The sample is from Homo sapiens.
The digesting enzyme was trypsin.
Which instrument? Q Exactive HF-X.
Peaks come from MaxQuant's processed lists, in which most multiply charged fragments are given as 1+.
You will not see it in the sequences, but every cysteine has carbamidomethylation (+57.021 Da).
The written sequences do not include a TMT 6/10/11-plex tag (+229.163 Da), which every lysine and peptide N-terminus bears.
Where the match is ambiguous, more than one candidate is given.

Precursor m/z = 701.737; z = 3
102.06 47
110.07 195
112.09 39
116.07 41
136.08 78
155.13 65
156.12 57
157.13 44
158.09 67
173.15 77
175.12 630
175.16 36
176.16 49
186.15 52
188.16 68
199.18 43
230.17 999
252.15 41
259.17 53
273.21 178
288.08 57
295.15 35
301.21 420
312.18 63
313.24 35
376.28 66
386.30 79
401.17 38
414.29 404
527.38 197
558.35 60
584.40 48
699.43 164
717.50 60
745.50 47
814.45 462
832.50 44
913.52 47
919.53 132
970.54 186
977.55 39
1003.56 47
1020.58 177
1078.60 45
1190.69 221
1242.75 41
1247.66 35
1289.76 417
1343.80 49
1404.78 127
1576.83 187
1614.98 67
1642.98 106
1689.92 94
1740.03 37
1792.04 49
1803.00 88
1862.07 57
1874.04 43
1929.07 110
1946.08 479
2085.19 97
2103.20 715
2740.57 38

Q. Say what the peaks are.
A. 230.17 is cleaved tag; 2103.20 is prec; 175.12 is y1; 814.45 is b6; 301.21 is b1; 1289.76 is y9; 414.29 is b2; 1190.69 is y8; 527.38 is b3; 110.07 is H immonium; 1576.83 is y12; 970.54 is b8; 273.21 is a1; 1020.58 is y6; 699.43 is b5; 919.53 is y5; 1404.78 is y10; 1689.92 is y13; 1803.00 is y14; 386.30 is a2; 136.08 is Y immonium; 158.09 is y1-NH3; 312.18 is y2; 288.08 is internal GDD; 1792.04 is b13; 584.40 is b4; 913.52 is b7; 1003.56 is y6-NH3; 832.50 is y4; 112.09 is R-NH3 immonium; 401.17 is internal IGDD; 295.15 is y2-NH3

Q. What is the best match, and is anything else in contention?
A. ALIGDDVGLTSYKHR
Est. probability: 99%

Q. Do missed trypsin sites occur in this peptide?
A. 1, namely after K13.

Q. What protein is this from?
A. Nuclear cap-binding protein subunit 3 (NCBP3, Q53F19), residues 317 to 331.

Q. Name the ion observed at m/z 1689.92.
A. Ion: y13. m/z: 1689.92. Corresponds to the last 13 residues (IGDDVGLTSYKHR), charge 1+.

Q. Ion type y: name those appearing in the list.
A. y1, y2, y4, y5, y6, y8, y9, y10, y12, y13 and y14.